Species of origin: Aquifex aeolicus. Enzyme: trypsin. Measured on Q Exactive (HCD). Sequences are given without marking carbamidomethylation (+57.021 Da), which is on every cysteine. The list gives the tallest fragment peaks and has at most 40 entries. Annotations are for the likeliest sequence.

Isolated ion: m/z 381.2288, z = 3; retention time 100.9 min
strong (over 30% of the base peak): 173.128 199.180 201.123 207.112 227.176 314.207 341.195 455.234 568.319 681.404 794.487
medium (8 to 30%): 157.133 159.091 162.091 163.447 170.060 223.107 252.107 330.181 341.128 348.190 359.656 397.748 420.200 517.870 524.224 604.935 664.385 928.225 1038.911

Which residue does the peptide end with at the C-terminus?
Lysine, K.

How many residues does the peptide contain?
Number of residues: 10.

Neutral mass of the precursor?
Computed: 1140.665 Da. Method: (m/z − 1.00728) × 3.

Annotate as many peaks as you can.
341.195	y3 +HGK
455.234	y4 +N
568.319	y5 +L
681.404	y6 +L
794.487	y7 +L
397.748	y7²⁺
348.190	b3 +FSL
330.181	b3-H2O
207.112	a2
173.128	int SL-CO
199.180	int LL-CO
201.123	int SL
227.176	int LL
252.107	int NH
314.207	int SLL

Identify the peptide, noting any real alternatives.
{"FSLLLLNHGK": 0.99}